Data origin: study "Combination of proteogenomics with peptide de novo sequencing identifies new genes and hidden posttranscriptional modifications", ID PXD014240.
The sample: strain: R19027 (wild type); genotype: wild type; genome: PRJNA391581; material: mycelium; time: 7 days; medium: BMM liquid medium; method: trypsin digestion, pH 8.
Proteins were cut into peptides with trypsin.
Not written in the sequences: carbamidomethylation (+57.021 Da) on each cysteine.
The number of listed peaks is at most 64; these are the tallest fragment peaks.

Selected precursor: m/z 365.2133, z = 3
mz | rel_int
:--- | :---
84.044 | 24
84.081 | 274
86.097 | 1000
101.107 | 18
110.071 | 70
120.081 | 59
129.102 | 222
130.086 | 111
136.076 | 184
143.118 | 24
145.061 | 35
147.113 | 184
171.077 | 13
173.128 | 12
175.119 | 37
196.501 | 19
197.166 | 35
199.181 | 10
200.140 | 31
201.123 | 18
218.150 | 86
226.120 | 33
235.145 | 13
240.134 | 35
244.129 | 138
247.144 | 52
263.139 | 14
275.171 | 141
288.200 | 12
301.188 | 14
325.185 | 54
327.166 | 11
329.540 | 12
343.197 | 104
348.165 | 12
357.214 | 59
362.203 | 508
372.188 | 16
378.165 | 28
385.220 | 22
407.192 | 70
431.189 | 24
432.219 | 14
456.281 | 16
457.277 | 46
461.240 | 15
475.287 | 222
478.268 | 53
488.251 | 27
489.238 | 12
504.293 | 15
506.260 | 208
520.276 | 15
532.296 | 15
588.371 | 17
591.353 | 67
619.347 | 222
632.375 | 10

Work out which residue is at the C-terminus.
That is lysine (K).

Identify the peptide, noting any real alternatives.
1) KDVYLLSGAK - 99%

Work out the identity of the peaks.
y1 +K at 147.113 | y2 +A at 218.150 | y3 +G at 275.171 | y4 +S at 362.203 | y5 +L at 475.287 | y6 +L at 588.371 | b2 +KD at 244.129 | b3 +V at 343.197 | b4 +Y at 506.260 | b5 +L at 619.347 | y1-H2O at 129.102 | y1-NH3 at 130.086 | y2-H2O at 200.140 | y2-NH3 at 201.123 | y5-H2O at 457.277 | b2-H2O at 226.120 | b3-H2O at 325.185 | b4-H2O at 488.251 | b4-NH3 at 489.238 | a1 at 101.107 | a4 at 478.268 | a5 at 591.353 | internal-SG at 145.061 | internal-VY-CO at 235.145 | internal-VY at 263.139 | internal-DVY at 378.165 | imm K-NH3 at 84.081 | imm L/I at 86.097 | imm Y at 136.076